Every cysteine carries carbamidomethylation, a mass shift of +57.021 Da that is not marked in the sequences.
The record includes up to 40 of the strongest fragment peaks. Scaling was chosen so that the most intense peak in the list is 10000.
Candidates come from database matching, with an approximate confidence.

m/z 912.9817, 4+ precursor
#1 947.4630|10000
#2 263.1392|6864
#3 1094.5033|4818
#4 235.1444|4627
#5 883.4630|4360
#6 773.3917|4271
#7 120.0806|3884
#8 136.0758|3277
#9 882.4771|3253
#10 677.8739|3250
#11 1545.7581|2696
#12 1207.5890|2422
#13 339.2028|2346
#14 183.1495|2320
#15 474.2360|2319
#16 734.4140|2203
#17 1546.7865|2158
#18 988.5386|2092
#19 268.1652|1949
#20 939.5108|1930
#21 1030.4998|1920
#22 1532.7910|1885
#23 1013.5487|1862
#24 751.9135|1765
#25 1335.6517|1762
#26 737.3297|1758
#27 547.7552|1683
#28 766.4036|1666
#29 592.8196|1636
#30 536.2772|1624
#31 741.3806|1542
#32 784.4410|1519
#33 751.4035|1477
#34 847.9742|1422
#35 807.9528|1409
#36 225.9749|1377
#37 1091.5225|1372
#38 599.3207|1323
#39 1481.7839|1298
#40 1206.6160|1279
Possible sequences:
#1 YVFPPELDHPTLAIIGLVQPLGAIM(ox)PISEM(ox)QAR	0.90
Modifications: oxidation on M25 and oxidation on M30; Theoretical neutral mass: 3647.9095 Da; Matched intensity: 67%; Bonds covered: 9 of 32; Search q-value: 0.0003; Observed mass: 3647.898 Da; Order not shown by the fragments: Y1-V2, F3-G16, L17-V18, P20-L21, G22-A23, P26-I27, S28-R33
Labelled peaks:
- 947.4630: y8
- 263.1392: b2
- 1094.5033: y9
- 235.1444: a2
- 883.4630: y8-CH4SO
- 773.3917: y14²⁺
- 120.0806: immonium F
- 136.0758: immonium Y
- 882.4771: b16²⁺
- 1545.7581: y14
- 1207.5890: y10
- 339.2028: QPL internal
- 474.2360: y8²⁺
- 988.5386: b18²⁺
- 268.1652: PLG internal
- 1030.4998: y9-CH4SO
- 1335.6517: y12
- 737.3297: y6
- 547.7552: y9²⁺
- 599.3207: PLGAIM(ox) internal
- 1481.7839: y14-CH4SO

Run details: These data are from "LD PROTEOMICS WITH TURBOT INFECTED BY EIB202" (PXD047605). Sample species: Scophthalmus maximus. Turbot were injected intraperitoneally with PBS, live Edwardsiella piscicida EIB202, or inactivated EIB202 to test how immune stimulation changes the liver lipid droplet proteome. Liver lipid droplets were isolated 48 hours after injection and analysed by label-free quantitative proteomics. Conditions of this sample: material: liver lipid droplets; time: 48 hours post-injection; treatment: PBS injection (control). Enzyme used for proteolysis: trypsin. Fragment spectra were generated by HCD and measured on Q Exactive HF.